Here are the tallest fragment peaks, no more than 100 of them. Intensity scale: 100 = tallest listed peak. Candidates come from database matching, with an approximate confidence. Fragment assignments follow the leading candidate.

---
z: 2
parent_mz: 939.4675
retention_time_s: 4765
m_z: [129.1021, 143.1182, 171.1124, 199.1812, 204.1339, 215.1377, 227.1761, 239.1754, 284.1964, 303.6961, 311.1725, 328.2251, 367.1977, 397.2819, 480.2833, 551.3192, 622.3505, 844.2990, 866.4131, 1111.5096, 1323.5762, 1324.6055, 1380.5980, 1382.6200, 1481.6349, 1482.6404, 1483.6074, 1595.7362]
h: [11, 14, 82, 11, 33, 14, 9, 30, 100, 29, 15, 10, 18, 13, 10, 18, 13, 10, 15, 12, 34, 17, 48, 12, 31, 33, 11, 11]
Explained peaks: 204.1339 y2 | 367.1977 y3 | 480.2833 y4 | 551.3192 y5 | 622.3505 y6 | 866.4131 y8 | 1111.5096 y10 | 1323.5762 y12 | 1380.5980 y13 | 1481.6349 y14 | 171.1124 b2 | 284.1964 b3 | 397.2819 b4 | 129.1021 y1-H2O | 143.1182 a2 | 199.1812 int. II-CO | 215.1377 int. IT | 227.1761 int. II | 328.2251 int. IIT | 1482.6404 y14+i
Sequence: AVIITGPDNMDEAALYGK 99%
Mods: none
Matched intensity: 80%
Protein: Anthranilate phosphoribosyltransferase (trpD, Q8DVF6)
Protein positions: 214-231
Taxon: Streptococcus mutans

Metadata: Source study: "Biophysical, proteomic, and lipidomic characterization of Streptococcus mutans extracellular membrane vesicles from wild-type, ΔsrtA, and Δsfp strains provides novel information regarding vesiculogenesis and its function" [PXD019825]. The sample analysed here came from Streptococcus mutans serotype C. Conditions of this sample: material: cytoplasmic membrane; medium: Terleckyj defined medium; genotype: srtA deletion. The protease used was trypsin. These spectra were measured on Q Exactive HF.